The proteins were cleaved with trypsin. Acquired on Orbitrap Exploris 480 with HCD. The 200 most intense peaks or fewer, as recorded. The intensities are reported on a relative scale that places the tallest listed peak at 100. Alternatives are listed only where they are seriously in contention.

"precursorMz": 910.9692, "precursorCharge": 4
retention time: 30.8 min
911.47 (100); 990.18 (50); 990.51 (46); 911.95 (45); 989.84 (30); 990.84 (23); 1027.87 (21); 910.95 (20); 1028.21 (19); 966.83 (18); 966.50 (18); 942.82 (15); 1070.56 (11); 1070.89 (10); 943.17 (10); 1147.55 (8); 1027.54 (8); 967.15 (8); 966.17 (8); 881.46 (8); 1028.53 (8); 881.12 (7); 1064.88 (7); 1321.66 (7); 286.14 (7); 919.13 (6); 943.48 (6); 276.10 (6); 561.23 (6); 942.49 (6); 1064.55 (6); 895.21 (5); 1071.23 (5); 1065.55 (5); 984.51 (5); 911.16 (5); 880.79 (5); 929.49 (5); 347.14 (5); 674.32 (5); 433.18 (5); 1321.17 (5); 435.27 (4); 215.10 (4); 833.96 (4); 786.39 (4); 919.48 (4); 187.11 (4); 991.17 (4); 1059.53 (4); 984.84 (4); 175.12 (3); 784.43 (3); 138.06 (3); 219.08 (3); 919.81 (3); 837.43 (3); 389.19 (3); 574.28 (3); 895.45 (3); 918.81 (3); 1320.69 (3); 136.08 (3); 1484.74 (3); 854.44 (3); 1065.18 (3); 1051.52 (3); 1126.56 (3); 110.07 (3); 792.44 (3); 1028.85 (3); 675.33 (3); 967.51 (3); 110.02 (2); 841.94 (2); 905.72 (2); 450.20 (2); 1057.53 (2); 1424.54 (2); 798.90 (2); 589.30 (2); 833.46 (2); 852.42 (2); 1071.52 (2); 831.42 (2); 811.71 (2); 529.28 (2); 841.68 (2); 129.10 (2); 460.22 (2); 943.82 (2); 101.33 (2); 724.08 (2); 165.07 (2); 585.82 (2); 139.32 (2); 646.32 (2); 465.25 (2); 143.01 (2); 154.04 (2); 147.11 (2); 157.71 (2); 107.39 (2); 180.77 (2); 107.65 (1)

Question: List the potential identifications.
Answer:
1. DVAM[Oxidation]QIAAANPQYVSREDVPAEVLQHNKDIFR 99%

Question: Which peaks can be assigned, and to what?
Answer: 175.12 (y1 +R); 435.27 (y3 +IF); 792.44 (y6 +NKD); 929.49 (y7 +H); 465.25 (y7^2); 529.28 (y8^2 +Q); 585.82 (y9^2 +L); 833.46 (y14^2); 1320.69 (y22^2); 880.79 (y22^3); 918.81 (y23^3 +N); 942.49 (y24^3 +A); 966.17 (y25^3 +A); 989.84 (y26^3 +A); 1027.54 (y27^3 +I); 215.10 (b2 +DV); 286.14 (b3 +A); 433.18 (b4 +M[Oxidation]); 561.23 (b5 +Q); 674.32 (b6 +I); 187.11 (a2); 347.14 (internal AM[Oxidation]Q); 389.19 (internal M[Oxidation]QI); 460.22 (internal AM[Oxidation]QI); 110.07 (H immonium); 136.08 (Y immonium); 675.33 (b6+i); 833.96 (y14^2+i); 881.12 (y22^3+i); 881.46 (y22^3+2i); 942.82 (y24^3+i); 966.50 (y25^3+i); 966.83 (y25^3+2i); 990.18 (y26^3+i); 990.51 (y26^3+2i); 990.84 (y26^3+3i); 1027.87 (y27^3+i); 1028.21 (y27^3+2i); 1028.53 (y27^3+3i)

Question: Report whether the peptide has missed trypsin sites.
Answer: The missed-cleavage count is 2, with no cut after R16 and K28.